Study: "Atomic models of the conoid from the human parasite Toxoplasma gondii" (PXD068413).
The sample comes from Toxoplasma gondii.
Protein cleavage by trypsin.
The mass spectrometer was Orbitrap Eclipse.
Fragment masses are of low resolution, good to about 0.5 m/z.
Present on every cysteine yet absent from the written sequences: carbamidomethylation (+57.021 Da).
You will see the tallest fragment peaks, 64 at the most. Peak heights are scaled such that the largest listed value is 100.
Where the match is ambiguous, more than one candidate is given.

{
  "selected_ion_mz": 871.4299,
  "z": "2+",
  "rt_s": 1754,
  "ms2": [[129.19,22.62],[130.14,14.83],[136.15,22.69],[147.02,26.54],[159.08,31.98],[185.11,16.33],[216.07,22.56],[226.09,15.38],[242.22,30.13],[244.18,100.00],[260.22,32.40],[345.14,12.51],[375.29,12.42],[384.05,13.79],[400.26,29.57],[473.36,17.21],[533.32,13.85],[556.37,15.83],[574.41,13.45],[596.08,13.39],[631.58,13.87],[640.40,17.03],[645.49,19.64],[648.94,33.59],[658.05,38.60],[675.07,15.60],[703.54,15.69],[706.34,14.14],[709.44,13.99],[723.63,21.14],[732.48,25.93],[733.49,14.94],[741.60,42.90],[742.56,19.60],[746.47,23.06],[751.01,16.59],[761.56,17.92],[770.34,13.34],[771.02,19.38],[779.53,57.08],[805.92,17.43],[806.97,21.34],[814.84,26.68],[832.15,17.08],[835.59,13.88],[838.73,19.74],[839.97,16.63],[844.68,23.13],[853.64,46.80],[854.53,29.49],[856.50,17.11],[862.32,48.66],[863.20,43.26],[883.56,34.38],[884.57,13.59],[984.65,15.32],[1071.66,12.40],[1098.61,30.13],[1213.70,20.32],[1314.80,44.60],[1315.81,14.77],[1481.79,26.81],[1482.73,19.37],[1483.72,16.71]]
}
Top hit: LAGWTDNTHTATAGTPK
Conf.: secure
Other contenders: -
Modified residues: none
Calculated monoisotopic mass: 1740.8431 Da
Cleavages seen: 13 of 16
Protein match: Dense granule protein GRA9 (GRA9, A0A125YVM0)
Species: Toxoplasma gondii
Residues whose order the peaks leave open: L1-A2, A13-G14, P16-K17
Peaks accounted for:
y1-H2O: 129.19
immonium W: 159.08
b2: 185.11
b3: 242.22
y2: 244.18
y3: 345.14
a4: 400.26
y5: 473.36
y6-H2O: 556.37
y6: 574.41
y7: 645.49
y13-H2O^2+: 648.94
y13^2+: 658.05
y8: 746.47
y14^2+: 751.01
y15^2+: 779.53
prec-H2O^2+: 862.32
y9: 883.56
y9 isotope: 884.57
y10: 984.65
y11: 1098.61
y12: 1213.70
y13: 1314.80
y13 isotope: 1315.81
b15-NH3: 1481.79